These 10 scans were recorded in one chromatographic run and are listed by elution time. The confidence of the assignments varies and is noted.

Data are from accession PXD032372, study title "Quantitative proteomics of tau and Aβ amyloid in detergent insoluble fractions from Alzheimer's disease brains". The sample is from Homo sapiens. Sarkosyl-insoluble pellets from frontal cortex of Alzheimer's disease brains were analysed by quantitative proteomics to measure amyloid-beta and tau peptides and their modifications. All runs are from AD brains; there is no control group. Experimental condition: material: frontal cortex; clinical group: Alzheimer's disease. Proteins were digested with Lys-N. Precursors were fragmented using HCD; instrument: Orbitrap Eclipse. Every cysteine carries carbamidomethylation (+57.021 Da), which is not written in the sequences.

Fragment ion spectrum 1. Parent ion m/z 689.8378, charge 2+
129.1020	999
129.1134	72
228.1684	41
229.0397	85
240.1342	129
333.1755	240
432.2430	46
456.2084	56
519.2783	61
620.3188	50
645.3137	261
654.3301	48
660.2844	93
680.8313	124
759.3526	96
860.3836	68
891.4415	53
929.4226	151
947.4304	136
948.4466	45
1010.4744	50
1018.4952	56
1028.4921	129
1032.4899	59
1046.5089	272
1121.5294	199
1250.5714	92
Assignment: KETEGDVTSVKDA
Chance of being right: 99%
Interpreted peaks: 1046.5089 (b10+); 645.3137 (b12++); 333.1755 (y3+); 1121.5294 (y11+); 929.4226 (b9-H2O+); 947.4304 (b9+); 240.1342 (b2-H2O+); 1028.4921 (b10-H2O+); 680.8313 (prec-H2O++); 759.3526 (b7+); 660.2844 (b6+); 1250.5714 (y12+); 860.3836 (b8+); 519.2783 (y5+); 891.4415 (y9+); 620.3188 (y6+); 432.2430 (y4+); 228.1684 (internal-VK)

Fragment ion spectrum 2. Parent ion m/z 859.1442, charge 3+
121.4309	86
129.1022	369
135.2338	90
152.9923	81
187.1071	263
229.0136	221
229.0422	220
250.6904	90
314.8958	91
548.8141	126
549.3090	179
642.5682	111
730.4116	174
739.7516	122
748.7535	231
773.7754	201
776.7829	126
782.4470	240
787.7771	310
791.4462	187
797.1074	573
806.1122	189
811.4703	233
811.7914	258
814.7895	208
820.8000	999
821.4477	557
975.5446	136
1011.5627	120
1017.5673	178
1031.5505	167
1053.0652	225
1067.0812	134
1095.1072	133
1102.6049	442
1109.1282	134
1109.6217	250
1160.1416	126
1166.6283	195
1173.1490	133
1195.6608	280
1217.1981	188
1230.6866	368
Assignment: KQVSGPERTIPITREEKPAVTAAP
Chance of being right: 90%
Interpreted peaks: 1230.6866 (b23++); 187.1071 (y2+); 1109.6217 (b20++ isotope); 782.4470 (b14++); 975.5446 (b17++); 1067.0812 (y20++); 1109.1282 (b20++); 548.8141 (b10++); 1160.1416 (y22++)

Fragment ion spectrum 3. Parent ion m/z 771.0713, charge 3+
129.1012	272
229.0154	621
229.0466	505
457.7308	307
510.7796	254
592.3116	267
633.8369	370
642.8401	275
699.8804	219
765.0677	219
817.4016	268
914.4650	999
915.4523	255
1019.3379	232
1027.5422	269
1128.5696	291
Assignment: KGQPREPQVYTLPPSRDELT
Chance of being right: 90%
Interpreted peaks: 914.4650 (y8+); 633.8369 (b11-H2O++); 457.7308 (y8++); 1128.5696 (y10+); 642.8401 (b11++); 1027.5422 (y9+); 817.4016 (y7+); 592.3116 (b10++); 510.7796 (b9++); 765.0677 (prec-H2O+++)

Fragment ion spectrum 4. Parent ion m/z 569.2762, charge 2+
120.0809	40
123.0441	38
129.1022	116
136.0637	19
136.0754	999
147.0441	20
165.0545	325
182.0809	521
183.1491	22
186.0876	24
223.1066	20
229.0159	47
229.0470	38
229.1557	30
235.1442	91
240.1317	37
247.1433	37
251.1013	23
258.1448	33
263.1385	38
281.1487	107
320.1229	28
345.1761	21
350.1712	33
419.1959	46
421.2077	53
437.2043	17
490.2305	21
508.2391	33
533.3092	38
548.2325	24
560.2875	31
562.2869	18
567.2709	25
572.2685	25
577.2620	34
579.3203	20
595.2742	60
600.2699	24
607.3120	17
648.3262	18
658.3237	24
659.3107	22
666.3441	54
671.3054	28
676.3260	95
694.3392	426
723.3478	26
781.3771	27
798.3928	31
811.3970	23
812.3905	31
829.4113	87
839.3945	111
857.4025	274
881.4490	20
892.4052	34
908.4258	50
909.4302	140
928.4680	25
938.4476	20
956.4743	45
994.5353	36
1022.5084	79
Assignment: KESYSVYVY
Chance of being right: 99%
Interpreted peaks: 136.0754 (Imm-Y); 182.0809 (y1+); 694.3392 (b6+); 857.4025 (b7+); 839.3945 (b7-H2O+); 281.1487 (y2+); 676.3260 (b6-H2O+); 829.4113 (a7+); 595.2742 (b5+); 666.3441 (a6+); 956.4743 (b8+); 263.1385 (y2-H2O+); 240.1317 (b2-H2O+); 577.2620 (b5-H2O+); 508.2391 (b4+); 258.1448 (b2+); 350.1712 (internal-YSV); 251.1013 (internal-SY); 345.1761 (b3+); 490.2305 (b4-H2O+); 223.1066 (internal-SY-CO); 437.2043 (internal-SYSV)

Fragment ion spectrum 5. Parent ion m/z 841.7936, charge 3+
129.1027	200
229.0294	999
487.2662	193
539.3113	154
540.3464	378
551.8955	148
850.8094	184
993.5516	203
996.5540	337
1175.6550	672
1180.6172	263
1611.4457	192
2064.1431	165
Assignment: KAVAGLPSGSAGPSPAPSPARQPPAALA
Chance of being right: 60%
Interpreted peaks: 1175.6550 (y12+); 540.3464 (b6+); 996.5540 (b12+); 1180.6172 (b14+); 539.3113 (y6+)

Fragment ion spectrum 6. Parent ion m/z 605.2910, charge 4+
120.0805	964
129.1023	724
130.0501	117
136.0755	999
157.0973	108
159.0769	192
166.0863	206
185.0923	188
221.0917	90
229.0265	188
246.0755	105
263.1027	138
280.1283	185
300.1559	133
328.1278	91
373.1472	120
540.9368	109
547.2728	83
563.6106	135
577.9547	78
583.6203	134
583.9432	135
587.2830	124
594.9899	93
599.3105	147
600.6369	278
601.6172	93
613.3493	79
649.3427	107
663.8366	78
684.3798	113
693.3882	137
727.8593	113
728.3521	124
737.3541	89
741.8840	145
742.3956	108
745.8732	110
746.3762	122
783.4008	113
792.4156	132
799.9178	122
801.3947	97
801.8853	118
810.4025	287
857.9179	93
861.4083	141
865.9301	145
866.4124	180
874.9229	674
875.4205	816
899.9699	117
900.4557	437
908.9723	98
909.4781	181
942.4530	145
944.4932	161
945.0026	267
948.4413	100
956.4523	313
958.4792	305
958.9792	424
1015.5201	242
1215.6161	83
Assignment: KLGKADETKDEQFEEYVQNF
Chance of being right: 90%
Interpreted peaks: 136.0755 (Imm-Y); 120.0805 (Imm-F); 875.4205 (b15++ isotope); 874.9229 (b15++); 956.4523 (b16++); 810.4025 (b14++); 166.0863 (y1+); 280.1283 (y2+); 866.4124 (b15-NH3++); 599.3105 (b11-H2O++); 865.9301 (b15-H2O++); 263.1027 (y2-NH3+); 583.6203 (b15+++); 746.3762 (b13++ isotope); 801.8853 (b14-NH3++); 745.8732 (b13++); 742.3956 (b7+); 801.3947 (b14-H2O++); 737.3541 (b13-NH3++); 1215.6161 (b11+); 663.8366 (b12-NH3++)

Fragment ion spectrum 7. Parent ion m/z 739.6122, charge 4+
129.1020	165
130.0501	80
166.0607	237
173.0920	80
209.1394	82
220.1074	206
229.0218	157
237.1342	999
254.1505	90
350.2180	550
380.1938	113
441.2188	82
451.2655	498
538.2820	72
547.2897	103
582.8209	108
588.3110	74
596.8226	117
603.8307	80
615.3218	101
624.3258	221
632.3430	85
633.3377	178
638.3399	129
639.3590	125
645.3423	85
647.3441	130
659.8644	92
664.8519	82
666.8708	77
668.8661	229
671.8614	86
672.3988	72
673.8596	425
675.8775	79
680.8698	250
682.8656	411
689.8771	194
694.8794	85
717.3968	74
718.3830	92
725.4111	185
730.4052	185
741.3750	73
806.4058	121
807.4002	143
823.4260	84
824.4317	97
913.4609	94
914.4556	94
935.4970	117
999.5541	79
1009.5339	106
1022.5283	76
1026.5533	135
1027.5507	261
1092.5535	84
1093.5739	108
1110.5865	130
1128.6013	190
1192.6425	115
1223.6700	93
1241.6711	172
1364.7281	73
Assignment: KVCEHLNLLEKDYFGLTYRDAENQ
Chance of being right: 60%
Interpreted peaks: 673.8596 (b11-H2O++); 682.8656 (b11++); 441.2188 (b7++); 130.0501 (y1-NH3+); 1022.5283 (b17-NH3++); 1364.7281 (b11+)

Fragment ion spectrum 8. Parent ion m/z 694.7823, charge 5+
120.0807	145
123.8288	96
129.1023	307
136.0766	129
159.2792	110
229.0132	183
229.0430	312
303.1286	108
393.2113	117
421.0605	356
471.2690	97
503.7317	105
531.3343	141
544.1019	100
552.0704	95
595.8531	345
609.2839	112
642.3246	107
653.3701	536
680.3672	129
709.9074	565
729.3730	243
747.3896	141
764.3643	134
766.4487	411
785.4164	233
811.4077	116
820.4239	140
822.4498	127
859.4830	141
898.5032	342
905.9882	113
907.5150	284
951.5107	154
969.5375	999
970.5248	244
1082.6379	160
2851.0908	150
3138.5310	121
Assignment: KKIGELEVGQMENISPGQIIDEPIRPVNIPR
Chance of being right: 90%
Interpreted peaks: 709.9074 (y12++); 653.3701 (y11++); 766.4487 (y13++); 595.8531 (y10++); 898.5032 (y16-H2O++); 129.1023 (b2++); 907.5150 (y16++); 785.4164 (b14++); 1082.6379 (b10+); 531.3343 (y9++); 820.4239 (b15-NH3++); 905.9882 (b17++)

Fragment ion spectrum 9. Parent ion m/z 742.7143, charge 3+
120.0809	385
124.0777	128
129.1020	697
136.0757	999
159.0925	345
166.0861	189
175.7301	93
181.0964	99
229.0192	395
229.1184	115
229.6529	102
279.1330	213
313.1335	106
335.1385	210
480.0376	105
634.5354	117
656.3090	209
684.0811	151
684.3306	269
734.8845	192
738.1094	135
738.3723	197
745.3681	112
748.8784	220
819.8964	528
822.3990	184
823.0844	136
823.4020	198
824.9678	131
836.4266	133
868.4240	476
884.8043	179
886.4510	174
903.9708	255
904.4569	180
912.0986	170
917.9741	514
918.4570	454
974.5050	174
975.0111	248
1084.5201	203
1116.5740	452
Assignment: KLVCEDVNVDRFYPVLYP
Chance of being right: 90%
Interpreted peaks: 136.0757 (Imm-Y); 819.8964 (b13++); 917.9741 (b15++); 868.4240 (b14++); 120.0809 (Imm-F); 975.0111 (b16++ isotope); 279.1330 (y2+); 656.3090 (b11-NH3++); 738.3723 (b12++); 974.5050 (b16++); 745.3681 (b6+)

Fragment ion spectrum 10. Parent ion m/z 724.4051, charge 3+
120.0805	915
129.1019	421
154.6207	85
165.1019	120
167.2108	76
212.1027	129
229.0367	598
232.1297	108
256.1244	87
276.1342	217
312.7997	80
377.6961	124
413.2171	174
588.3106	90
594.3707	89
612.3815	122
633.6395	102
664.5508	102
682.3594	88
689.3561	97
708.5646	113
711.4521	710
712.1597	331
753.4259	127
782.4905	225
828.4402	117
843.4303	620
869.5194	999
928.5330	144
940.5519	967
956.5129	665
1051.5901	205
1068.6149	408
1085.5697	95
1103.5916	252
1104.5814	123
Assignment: KFTPNPSAIFQASAPRILNV
Chance of being right: 90%
Interpreted peaks: 869.5194 (y8+); 940.5519 (y9+); 120.0805 (Imm-F); 711.4521 (y6+); 956.5129 (b9+); 843.4303 (b8+); 1068.6149 (y10+); 1103.5916 (b10+); 782.4905 (y7+); 276.1342 (internal-FQ); 1051.5901 (y10-NH3+); 413.2171 (b8-H2O++); 212.1027 (internal-PN); 377.6961 (b7-H2O++); 232.1297 (y2+); 1085.5697 (b10-H2O+); 588.3106 (b5+); 594.3707 (internal-PRILN)